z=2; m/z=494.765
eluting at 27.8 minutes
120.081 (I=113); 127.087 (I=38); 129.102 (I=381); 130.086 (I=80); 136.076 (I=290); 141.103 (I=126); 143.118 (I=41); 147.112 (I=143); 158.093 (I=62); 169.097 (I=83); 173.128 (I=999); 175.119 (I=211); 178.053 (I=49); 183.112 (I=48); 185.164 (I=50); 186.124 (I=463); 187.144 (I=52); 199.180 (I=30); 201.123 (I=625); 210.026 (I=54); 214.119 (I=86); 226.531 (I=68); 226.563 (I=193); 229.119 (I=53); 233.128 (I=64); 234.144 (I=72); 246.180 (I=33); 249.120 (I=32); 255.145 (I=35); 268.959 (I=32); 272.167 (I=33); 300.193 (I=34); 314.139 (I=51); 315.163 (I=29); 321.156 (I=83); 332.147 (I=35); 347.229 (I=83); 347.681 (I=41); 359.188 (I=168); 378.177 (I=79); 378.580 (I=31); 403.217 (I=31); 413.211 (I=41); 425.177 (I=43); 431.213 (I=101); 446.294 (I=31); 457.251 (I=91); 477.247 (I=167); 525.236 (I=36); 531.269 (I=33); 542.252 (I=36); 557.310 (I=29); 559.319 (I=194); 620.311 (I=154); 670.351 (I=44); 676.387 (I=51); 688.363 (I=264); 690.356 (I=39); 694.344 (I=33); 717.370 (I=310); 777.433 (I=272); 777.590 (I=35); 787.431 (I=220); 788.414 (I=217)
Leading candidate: SIAPYANPR 99%
Formula: C44H69N13O13; Bonds covered: 6 of 8; Species: Fervidobacterium pennivorans; Order not fixed by the main ion series: S1-I2, A6-N7
Peak annotations:
120.081 (I=113) n/a; 127.087 (I=38) n/a; 129.102 (I=381) n/a; 130.086 (I=80) n/a; 136.076 (I=290) imm Y; 141.103 (I=126) int(AP-28); 143.118 (I=41) n/a; 147.112 (I=143) n/a; 158.093 (I=62) y1-17; 169.097 (I=83) int(AP); 173.128 (I=999) a2; 175.119 (I=211) y1; 178.053 (I=49) n/a; 183.112 (I=48) b2-18; 185.164 (I=50) n/a; 186.124 (I=463) n/a; 187.144 (I=52) n/a; 199.180 (I=30) n/a; 201.123 (I=625) b2; 210.026 (I=54) n/a; 214.119 (I=86) n/a; 226.531 (I=68) n/a; 226.563 (I=193) n/a; 229.119 (I=53) n/a; 233.128 (I=64) n/a; 234.144 (I=72) n/a; 246.180 (I=33) n/a; 249.120 (I=32) n/a; 255.145 (I=35) y2-17; 268.959 (I=32) n/a; 272.167 (I=33) y2; 300.193 (I=34) n/a; 314.139 (I=51) n/a; 315.163 (I=29) n/a; 321.156 (I=83) n/a; 332.147 (I=35) n/a; 347.229 (I=83) n/a; 347.681 (I=41) n/a; 359.188 (I=168) y6^2; 378.177 (I=79) n/a; 378.580 (I=31) n/a; 403.217 (I=31) n/a; 413.211 (I=41) n/a; 425.177 (I=43) n/a; 431.213 (I=101) n/a; 446.294 (I=31) n/a; 457.251 (I=91) y4; 477.247 (I=167) n/a; 525.236 (I=36) n/a; 531.269 (I=33) n/a; 542.252 (I=36) n/a; 557.310 (I=29) n/a; 559.319 (I=194) n/a; 620.311 (I=154) y5; 670.351 (I=44) n/a; 676.387 (I=51) n/a; 688.363 (I=264) n/a; 690.356 (I=39) n/a; 694.344 (I=33) n/a; 717.370 (I=310) b7; 777.433 (I=272) n/a; 777.590 (I=35) n/a; 787.431 (I=220) n/a; 788.414 (I=217) y7

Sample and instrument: The sample originates from Fervidobacterium pennivorans DSM 9078. Sample conditions: strain: DSM 9078; genome: CP003260. Protease used: trypsin. The measurements were made on Orbitrap Exploris 480.